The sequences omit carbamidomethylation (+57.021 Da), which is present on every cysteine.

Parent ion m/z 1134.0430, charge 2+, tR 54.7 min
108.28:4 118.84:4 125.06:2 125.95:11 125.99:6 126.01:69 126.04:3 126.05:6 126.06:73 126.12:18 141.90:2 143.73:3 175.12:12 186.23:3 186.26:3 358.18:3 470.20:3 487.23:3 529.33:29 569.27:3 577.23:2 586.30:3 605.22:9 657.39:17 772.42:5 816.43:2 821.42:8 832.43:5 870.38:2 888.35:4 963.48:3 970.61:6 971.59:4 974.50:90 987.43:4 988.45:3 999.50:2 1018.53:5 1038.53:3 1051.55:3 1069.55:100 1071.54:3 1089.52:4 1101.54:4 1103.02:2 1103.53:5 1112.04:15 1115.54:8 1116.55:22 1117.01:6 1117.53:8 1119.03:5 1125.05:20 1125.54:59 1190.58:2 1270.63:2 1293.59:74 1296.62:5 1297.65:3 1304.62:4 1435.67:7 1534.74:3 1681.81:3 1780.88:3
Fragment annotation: 175.12: y1 +R, 816.43: y7, 974.50: y9 +GT, 1089.52: y10 +D, 1190.58: y11 +T, 1304.62: y12 +N, 1435.67: y13 +M, 1534.74: y14 +V, 1681.81: y15 +F, 1780.88: y16 +V, 358.18: b3 +SNR, 487.23: b4 +E, 586.30: b5 +V, 832.43: b7 +FV, 963.48: b8 +M, 1293.59: b11 +NTD, 470.20: b4-NH3, 569.27: b5-NH3, 1125.05: precursor-H2O(2+), 1125.54: precursor-NH3(2+)
Assignment: SNREVFVMNTDGTGNQQITR (confident)
Modifications: none
Formula: C92H151N31O34S
Theoretical neutral mass: 2266.0760 Da
Mass error: -2.0 ppm
Explained intensity: 38%
Cleavages seen: 11 of 19
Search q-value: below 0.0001
Neutral mass: 2266.071 Da
Order taken from the database: S1-R3, G12-T13, G14-T19

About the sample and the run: The protease here was trypsin. How were the spectra acquired? On Orbitrap Exploris 480, using HCD.